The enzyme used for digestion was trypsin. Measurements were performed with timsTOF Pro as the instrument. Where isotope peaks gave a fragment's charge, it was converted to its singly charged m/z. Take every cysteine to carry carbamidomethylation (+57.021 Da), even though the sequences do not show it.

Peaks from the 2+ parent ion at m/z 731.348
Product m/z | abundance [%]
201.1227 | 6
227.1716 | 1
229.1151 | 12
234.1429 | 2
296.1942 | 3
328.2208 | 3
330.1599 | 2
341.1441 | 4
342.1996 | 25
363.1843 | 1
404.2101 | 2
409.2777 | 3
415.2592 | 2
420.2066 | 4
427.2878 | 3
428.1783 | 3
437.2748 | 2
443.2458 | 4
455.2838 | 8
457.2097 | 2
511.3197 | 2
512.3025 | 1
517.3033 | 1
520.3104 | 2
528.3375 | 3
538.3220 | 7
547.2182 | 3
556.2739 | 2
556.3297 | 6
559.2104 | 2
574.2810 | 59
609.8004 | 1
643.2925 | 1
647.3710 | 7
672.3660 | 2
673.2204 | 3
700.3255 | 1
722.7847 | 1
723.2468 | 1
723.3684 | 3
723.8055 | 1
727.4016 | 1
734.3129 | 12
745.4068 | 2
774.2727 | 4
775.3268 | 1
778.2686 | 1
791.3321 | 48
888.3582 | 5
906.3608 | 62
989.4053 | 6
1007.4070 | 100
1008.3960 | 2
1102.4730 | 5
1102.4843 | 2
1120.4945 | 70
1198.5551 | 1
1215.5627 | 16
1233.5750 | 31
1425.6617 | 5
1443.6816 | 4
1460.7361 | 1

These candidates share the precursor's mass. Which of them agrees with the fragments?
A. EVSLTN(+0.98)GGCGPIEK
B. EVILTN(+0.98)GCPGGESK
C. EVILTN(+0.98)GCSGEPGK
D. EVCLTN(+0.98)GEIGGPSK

EVILTN(+0.98)GCPGGESK, option B.

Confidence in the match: 99%
Labelled peaks:
| m/z | ion |
|---|---|
| 234.1429 | y2 +SK |
| 363.1843 | y3 +E |
| 420.2066 | y4 +G |
| 574.2810 | y6 +PG |
| 734.3129 | y7 +C |
| 791.3321 | y8 +G |
| 906.3608 | y9 +N(+0.98) |
| 1007.4070 | y10 +T |
| 1120.4945 | y11 +L |
| 1233.5750 | y12 +I |
| 229.1151 | b2 +EV |
| 342.1996 | b3 +I |
| 455.2838 | b4 +L |
| 556.3297 | b5 +T |
| 556.2739 | y6-H2O |
| 888.3582 | y9-H2O |
| 989.4053 | y10-H2O |
| 1102.4843 | y11-H2O |
| 1215.5627 | y12-H2O |
| 437.2748 | b4-H2O |
| 538.3220 | b5-H2O |
| 201.1227 | a2 |
| 427.2878 | a4 |
| 528.3375 | a5 |
| 328.2208 | ILT internal |
| 341.1441 | PGGE internal |
| 428.1783 | PGGES internal |
| 443.2458 | ILTN(+0.98) internal |